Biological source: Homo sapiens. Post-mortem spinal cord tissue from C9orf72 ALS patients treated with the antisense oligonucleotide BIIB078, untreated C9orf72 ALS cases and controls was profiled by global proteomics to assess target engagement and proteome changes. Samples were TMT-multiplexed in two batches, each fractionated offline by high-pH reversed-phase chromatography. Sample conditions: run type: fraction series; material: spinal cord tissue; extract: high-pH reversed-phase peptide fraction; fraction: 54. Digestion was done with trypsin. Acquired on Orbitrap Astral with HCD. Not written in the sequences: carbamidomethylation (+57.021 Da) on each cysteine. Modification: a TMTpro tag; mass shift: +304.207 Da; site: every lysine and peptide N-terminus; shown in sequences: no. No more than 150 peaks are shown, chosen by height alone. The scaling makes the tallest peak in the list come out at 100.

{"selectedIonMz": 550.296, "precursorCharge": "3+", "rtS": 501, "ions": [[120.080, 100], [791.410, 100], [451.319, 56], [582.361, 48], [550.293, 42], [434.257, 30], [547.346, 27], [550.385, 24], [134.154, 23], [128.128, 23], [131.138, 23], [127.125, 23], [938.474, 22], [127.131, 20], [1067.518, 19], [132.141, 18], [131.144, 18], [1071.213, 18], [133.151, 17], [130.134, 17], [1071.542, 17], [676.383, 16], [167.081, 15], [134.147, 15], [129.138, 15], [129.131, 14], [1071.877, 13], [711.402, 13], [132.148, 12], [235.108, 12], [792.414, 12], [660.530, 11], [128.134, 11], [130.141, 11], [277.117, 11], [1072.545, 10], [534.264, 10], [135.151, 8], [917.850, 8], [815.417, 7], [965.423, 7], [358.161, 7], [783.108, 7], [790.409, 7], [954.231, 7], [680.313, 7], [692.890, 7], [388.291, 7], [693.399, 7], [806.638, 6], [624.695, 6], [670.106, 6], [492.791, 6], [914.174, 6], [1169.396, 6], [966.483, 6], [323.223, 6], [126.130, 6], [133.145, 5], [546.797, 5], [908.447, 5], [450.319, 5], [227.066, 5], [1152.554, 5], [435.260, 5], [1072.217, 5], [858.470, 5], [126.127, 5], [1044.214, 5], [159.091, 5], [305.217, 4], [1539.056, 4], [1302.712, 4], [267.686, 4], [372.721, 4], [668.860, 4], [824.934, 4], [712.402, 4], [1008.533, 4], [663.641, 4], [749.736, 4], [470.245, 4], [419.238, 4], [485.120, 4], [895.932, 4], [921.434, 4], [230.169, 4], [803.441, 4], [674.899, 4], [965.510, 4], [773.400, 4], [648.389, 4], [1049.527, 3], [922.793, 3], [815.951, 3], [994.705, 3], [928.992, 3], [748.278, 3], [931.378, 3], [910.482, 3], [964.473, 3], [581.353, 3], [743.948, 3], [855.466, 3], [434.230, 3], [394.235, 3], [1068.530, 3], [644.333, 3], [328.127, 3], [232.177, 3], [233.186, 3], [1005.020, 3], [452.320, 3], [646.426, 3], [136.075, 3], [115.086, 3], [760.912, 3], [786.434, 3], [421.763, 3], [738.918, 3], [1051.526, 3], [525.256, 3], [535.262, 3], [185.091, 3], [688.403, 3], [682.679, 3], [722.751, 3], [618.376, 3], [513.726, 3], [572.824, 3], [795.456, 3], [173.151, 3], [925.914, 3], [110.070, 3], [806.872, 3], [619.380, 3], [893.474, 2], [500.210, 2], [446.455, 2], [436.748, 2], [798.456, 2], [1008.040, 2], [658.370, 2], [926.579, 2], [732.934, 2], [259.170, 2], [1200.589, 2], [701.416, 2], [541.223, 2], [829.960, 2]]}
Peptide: ELEDFEMK, secure, 99%
PTMs: only the fixed ones | Formula: C61[13C]14H119N11[15N]4O23S | Share of listed intensity explained: 61% | Cleavages seen: 7 of 7 | Protein match: ATP-binding cassette sub-family F member 2 (ABCF2, Q9UG63) | Taxon: Homo sapiens | Measured neutral mass: 1647.866 Da | Residues whose order the peaks leave open: none
Annotated peaks: y1 (451.319); y2 (582.361); y3 (711.402); y4 (858.470); b1 (434.257); b2 (547.346); b3 (676.383); b4 (791.410); b5 (938.474); b6 (1067.518); b3-H2O (658.370); b4-H2O (773.400); a3 (648.389); a5 (910.482); prec+++ (550.293); FE internal (277.117); LED internal (358.161); immonium F (120.080); reporter ion (126.127); reporter ion (126.130); reporter ion (127.125); reporter ion (127.131); reporter ion (128.128); reporter ion (128.134); reporter ion (129.131); reporter ion (129.138); reporter ion (130.134); reporter ion (130.141); reporter ion (131.138); reporter ion (131.144); reporter ion (132.141); reporter ion (132.148); reporter ion (133.145); reporter ion (133.151); reporter ion (134.147); reporter ion (134.154); reporter ion (135.151); b1 isotope (435.260); y1 isotope (452.320); y3 isotope (712.402); b4 isotope (792.414); b6 isotope (1068.530)